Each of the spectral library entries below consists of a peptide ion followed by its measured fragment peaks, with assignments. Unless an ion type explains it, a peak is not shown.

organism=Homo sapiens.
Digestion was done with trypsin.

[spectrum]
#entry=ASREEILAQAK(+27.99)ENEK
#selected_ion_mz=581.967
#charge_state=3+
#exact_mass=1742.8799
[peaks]
147.113 39 y1, 390.197 21 y3, 519.239 22 y4, 573.257 44 b5, 675.327 26 y5
686.348 100 b6, 746.364 68 y6, 799.431 68 b7, 857.398 34 y7-NH3, 870.467 18 b8
874.430 11 y7
Estimated probability: 90%

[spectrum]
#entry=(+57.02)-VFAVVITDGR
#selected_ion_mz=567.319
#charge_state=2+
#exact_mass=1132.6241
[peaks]
175.120 6 y1, 232.142 42 y2, 276.172 64 a2, 304.167 40 b2, 347.169 10 y3
375.205 50 b3, 448.216 11 y4, 474.274 11 b4, 561.301 20 y5, 660.372 55 y6
759.440 45 y7, 830.478 100 y8, 977.547 30 y9
Estimated probability: 85%

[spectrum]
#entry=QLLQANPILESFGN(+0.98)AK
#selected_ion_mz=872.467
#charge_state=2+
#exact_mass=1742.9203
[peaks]
200.139 27 y2-H2O, 201.123 18 y2-NH3, 214.155 19 a2, 224.139 9 b2-H2O, 242.149 40 b2
244.091 24 int(GN(+0.98)A), 355.233 25 b3, 624.293 18 y6, 753.337 16 y7, 866.425 21 y8
1076.559 100 y10, 1190.607 27 y11, 1261.637 37 y12
Estimated probability: 90%

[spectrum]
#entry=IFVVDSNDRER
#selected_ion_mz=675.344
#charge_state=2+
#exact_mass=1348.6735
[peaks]
175.119 9 y1, 233.165 5 a2, 261.159 11 b2, 304.160 3 y2, 360.227 2 b3
460.260 3 y3, 495.728 1 y8++, 618.801 4 y10++, 666.329 2 precursor-H2O++, 759.343 2 y6-NH3
776.361 13 y6, 874.369 3 y7-NH3, 890.417 1 b8, 973.432 6 y8-NH3, 990.452 2 y8
1072.494 2 y9-NH3, 1089.521 6 y9, 1349.676 100 precursor
Estimated probability: 99%